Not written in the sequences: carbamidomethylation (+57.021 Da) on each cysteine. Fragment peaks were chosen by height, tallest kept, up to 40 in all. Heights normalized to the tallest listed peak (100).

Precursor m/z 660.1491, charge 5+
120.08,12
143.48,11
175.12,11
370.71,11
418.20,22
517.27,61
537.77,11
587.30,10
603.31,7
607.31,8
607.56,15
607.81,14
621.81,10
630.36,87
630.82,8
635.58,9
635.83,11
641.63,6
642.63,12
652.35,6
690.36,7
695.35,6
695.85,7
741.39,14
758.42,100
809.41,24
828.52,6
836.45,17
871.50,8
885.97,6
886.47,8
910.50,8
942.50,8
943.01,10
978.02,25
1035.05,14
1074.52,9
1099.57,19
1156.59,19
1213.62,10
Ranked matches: {"M[+15.9949]GETVRPSSIVSFLLHIANENNLQIVQDR": 0.98}
Chemical formula: C142H234N42O46S | Monoisotopic mass: 3295.6983 Da | Precursor error: +3.3 ppm | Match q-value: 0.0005 | Source protein: Condensin complex subunit dpy-26 (dpy-26, G5EGE9) | Residues: 1143-1171 | Protein's organism: Caenorhabditis elegans
Peaks accounted for: F immonium 120.08, y1 175.12, y6-H2O^2 370.71, y3 418.20, y4 517.27, b10^2 537.77, b11^2 587.30, b12-H2O^2 621.81, y5 630.36, b12^2 630.82, b18^3 652.35, b19^3 690.36, b13-H2O^2 695.35, b13-H2O^2 M+1 695.85, y6-NH3 741.39, y6 758.42, b22^3 809.41, y7 871.50, b16^2 885.97, b16^2 M+1 886.47, b17^2 942.50, b17^2 M+1 943.01, b18^2 978.02, b19^2 1035.05, b10 1074.52, prec^3 1099.57, b21^2 1156.59, b22^2 1213.62

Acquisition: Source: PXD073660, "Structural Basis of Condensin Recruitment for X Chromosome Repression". The sample under study is from Caenorhabditis elegans. Conditions of this sample: treatment: BS3 cross-linking; dose: 0.5 mM BS3; extract: in-gel trypsin digest of cross-linked bands. Digestion enzyme: trypsin. Mass spectrometer: Orbitrap Ascend.